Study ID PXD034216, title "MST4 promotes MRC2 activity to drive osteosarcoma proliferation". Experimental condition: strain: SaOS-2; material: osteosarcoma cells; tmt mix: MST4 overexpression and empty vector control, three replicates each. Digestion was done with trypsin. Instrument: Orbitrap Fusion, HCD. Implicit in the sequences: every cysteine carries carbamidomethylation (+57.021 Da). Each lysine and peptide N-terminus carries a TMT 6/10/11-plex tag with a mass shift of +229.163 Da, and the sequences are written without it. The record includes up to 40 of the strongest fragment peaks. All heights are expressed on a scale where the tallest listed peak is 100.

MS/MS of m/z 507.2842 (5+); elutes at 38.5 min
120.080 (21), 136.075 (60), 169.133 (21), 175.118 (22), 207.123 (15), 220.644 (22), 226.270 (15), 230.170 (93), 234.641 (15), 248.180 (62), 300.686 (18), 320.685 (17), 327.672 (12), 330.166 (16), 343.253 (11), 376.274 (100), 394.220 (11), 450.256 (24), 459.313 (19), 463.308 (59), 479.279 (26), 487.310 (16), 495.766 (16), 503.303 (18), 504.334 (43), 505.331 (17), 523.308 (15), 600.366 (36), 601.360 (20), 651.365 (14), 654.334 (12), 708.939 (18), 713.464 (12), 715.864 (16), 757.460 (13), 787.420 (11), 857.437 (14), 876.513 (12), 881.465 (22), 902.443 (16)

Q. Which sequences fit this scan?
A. THGELGGHPVSELIYIHSK (prob. 99%)

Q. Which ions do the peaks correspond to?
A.
136.08	imm. Y
230.17	tag ion
234.64	b2^2+
300.69	y3^2+
327.67	b4^2+
330.17	internal-SEL
376.27	y1
463.31	y2
600.37	y3
651.37	y9-NH3^2+
654.33	b4
715.86	b12^2+
876.51	y5
881.47	b7

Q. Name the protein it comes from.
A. Phospholipase D2 (PLD2, O14939), residues 740 to 758.